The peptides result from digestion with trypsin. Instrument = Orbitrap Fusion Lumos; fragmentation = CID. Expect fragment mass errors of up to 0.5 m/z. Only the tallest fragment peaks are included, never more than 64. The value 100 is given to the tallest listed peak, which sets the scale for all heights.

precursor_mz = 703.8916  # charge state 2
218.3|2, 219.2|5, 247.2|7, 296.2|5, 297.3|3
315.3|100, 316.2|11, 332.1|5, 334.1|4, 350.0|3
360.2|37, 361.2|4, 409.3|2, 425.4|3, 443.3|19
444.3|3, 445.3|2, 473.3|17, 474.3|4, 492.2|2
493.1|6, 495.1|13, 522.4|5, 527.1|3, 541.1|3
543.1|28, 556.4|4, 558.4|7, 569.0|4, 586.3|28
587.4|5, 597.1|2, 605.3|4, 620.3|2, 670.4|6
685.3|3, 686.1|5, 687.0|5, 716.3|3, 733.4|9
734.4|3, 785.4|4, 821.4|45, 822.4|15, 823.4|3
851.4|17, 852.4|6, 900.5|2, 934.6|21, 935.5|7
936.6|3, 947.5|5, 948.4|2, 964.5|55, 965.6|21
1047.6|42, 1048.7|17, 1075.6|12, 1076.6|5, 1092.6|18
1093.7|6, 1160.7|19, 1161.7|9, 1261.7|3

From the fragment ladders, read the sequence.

The precursor, m/z 703.8916 with charge state 2+, has neutral mass 1405.769 Da.

The y series is read from the C-terminus and starts from water plus a proton (19.018):
y2 218.3: +199.3 = a gap that could be A + K/Q
y3 315.3: +97.0 = P
y4 443.3: +128.0 = K/Q
y5 556.4: +113.1 = L/I
y6 670.4: +114.0 = N
y ion 821.4: +151.0 = a gap, not read here
y ion 934.6: +113.2 = L/I
y ion 1047.6: +113.0 = L/I
y ion 1160.7: +113.1 = L/I
Subtracting the last y ion from MH+: 246.1 = a gap that could be D + M, or F + V, or M(+15.99) + V

b ladder as read from the N-terminus, with a proton (1.007) as the base:
b2 247.2: +246.2 = a gap that could be D + M, or F + V, or M(+15.99) + V
b3 360.2: +113.0 = L/I
b4 473.3: +113.1 = L/I
b5 586.3: +113.0 = L/I
b7 851.4: +265.1 = a gap that could be H + K/Q
b8 964.5: +113.1 = L/I
b9 1092.6: +128.1 = K/Q
Step from the final b ion to the whole peptide (MH+ - H2O): 296.2 = a gap, not read here

These steps get as far as {246.2}LLL{151.0}NL(K/Q)P{199.3}, leaving the gaps open. Leu and Ile weigh the same, so both are written L.

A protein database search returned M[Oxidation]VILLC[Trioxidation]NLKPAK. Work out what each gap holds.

246.2 Da is M[Oxidation]V, whose residues add up to 246.104.
151.0 Da is C[Trioxidation], whose residues add up to 150.994.
199.3 Da is AK, whose residues add up to 199.132.
The peptide's calculated mass is 1405.767 Da.

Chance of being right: 0.90
Peak assignments: 315.3 [y3+], 964.5 [b8+], 821.4 [y7+], 1047.6 [y9+], 360.2 [b3+], 586.3 [b5+], 934.6 [y8+], 965.6 [b8+ M+1], 1160.7 [y10+], 443.3 [y4+], 1092.6 [b9+], 1048.7 [y9+ M+1], 851.4 [b7+], 473.3 [b4+], 822.4 [y7+ M+1], 1075.6 [b9-NH3+], 1161.7 [y10+ M+1], 247.2 [b2+], 935.5 [y8+ M+1], 558.4 [a5+], 1093.7 [b9+ M+1], 670.4 [y6+], 852.4 [b7+ M+1], 947.5 [b8-NH3+], 219.2 [a2+], 1076.6 [b9-NH3+ M+1], 587.4 [b5+ M+1], 556.4 [y5+], 361.2 [b3+ M+1], 474.3 [b4+ M+1], 444.3 [y4+ M+1], 425.4 [y4-H2O+], 948.4 [b8-NH3+ M+1], 218.3 [y2+]